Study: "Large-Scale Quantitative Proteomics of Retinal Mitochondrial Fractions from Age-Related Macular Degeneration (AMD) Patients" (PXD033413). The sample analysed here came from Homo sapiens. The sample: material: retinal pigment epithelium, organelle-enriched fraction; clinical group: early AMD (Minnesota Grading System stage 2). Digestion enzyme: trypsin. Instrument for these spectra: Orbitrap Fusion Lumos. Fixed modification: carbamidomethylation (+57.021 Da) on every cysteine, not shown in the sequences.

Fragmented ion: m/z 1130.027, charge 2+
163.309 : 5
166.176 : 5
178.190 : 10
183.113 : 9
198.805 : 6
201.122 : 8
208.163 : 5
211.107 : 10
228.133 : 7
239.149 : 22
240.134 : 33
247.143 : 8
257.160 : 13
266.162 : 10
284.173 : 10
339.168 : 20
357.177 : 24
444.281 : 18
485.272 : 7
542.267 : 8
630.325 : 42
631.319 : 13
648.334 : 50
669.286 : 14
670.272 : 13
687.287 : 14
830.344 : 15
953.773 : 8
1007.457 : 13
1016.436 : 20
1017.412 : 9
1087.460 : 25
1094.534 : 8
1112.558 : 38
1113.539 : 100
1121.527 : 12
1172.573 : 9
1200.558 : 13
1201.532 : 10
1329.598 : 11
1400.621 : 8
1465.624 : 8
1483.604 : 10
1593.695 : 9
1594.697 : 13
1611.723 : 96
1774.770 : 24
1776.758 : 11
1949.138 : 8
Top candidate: EVQKYPNAELAWCQEEHK
Estimated confidence: 0.99
Modified residues: only the fixed ones
Calculated mass: 2258.0426 Da
Explained intensity: 57%
Backbone bonds with an ion: 11 of 17
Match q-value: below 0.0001
From protein: 2-oxoglutarate dehydrogenase complex component E1 (OGDH, Q02218)
Residues: 944-961
Organism: Homo sapiens
Measured neutral mass: 2258.039 Da
Fragment annotation:
mz,ion
284.17,y2 +HK
542.27,y4 +EE
830.34,y6 +CQ
1016.44,y7 +W
1087.46,y8 +A
1200.56,y9 +L
1329.60,y10 +E
1400.62,y11 +A
1611.72,y13 +PN
1774.77,y14 +Y
357.18,b3 +EVQ
485.27,b4 +K
648.33,b5 +Y
1172.57,b10
266.16,y2-H2O
1593.70,y13-H2O
1594.70,y13-NH3
1007.46,y16-NH3 2+
211.11,b2-H2O
339.17,b3-H2O
630.33,b5-H2O
631.32,b5-NH3
201.12,a2
1121.53,p-NH3 2+
228.13,internal VQ
257.16,internal QK